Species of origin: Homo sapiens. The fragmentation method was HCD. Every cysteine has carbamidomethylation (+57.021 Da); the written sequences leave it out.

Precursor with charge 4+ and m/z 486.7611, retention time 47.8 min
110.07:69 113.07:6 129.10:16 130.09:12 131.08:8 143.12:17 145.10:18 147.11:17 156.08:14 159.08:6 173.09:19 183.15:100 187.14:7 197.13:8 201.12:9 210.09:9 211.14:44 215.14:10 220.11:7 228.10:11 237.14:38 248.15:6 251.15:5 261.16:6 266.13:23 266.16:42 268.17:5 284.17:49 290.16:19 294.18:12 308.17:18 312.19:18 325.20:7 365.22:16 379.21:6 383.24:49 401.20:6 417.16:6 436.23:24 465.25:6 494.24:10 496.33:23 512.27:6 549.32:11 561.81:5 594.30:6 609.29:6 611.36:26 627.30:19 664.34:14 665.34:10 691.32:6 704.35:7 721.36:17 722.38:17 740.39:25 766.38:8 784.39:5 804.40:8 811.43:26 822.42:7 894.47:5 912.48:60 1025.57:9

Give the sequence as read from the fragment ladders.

Precursor m/z 486.7611, charge 4+, neutral mass 1943.015 Da.

Series: y; read from: C-terminus; start: water plus a proton (19.018):
y1 147.11: +128.09 = K
y2 284.17: +137.06 = H
y3 383.24: +99.07 = V
y4 496.33: +113.09 = L/I
y5 611.36: +115.03 = D
y6 740.39: +129.03 = E
y7 811.43: +71.04 = A
y8 912.48: +101.05 = T
y9 1025.57: +113.09 = L/I
Delta (MH+ - last y): 918.45 = residues not identified by this step

Reading the b ions from the N-terminus, with a proton (1.007) as the start:
b? 308.17: +307.16 = residues not identified by this step
b? 436.23: +128.06 = Q
b? 549.32: +113.09 = L/I
b? 664.34: +115.02 = D
b? 721.36: +57.02 = G
b? 822.42: +101.06 = T

Between the cleavages of b 822.42 and y 1025.57, by the precursor mass: 97.04 = P

What the steps support is <307.16>QLDGTPLTAEDLVHK; they leave the rest open. I and L are not distinguished.

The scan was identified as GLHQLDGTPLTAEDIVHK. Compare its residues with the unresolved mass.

307.16 = GLH (calculated 307.164)
Total: 1943.011 Da calculated, 1943.015 Da from the precursor.

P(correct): 0.99
Ions assigned: 147.11 (y(1) +K); 284.17 (y(2) +H); 383.24 (y(3) +V); 496.33 (y(4) +I); 611.36 (y(5) +D); 740.39 (y(6) +E); 811.43 (y(7) +A); 912.48 (y(8) +T); 1025.57 (y(9) +L); 561.81 (y(10)²⁺ +P); 308.17 (b(3) +GLH); 436.23 (b(4) +Q); 549.32 (b(5) +L); 664.34 (b(6) +D); 721.36 (b(7) +G); 822.42 (b(8) +T); 129.10 (y(1)-H2O); 130.09 (y(1)-NH3); 266.16 (y(2)-H2O); 722.38 (y(6)-H2O); 894.47 (y(8)-H2O); 290.16 (b(3)-H2O); 704.35 (b(7)-NH3); 804.40 (b(8)-H2O); 143.12 (a(2)); 131.08 (GT-CO internal); 145.10 (TA-CO internal); 159.08 (GT internal); 173.09 (TA internal); 183.15 (PL-CO internal); 187.14 (LT-CO internal); 197.13 (LT-H2O internal); 211.14 (PL internal); 215.14 (LT internal); 237.14 (VH internal); 251.15 (LH internal); 266.13 (HQ internal); 294.18 (TPL-H2O internal); 312.19 (TPL internal); 379.21 (LHQ internal); 417.16 (TAED internal); 465.25 (DIVH internal); 494.24 (HQLD internal); 512.27 (PLTAE internal); 627.30 (PLTAED internal); 110.07 (imm. H)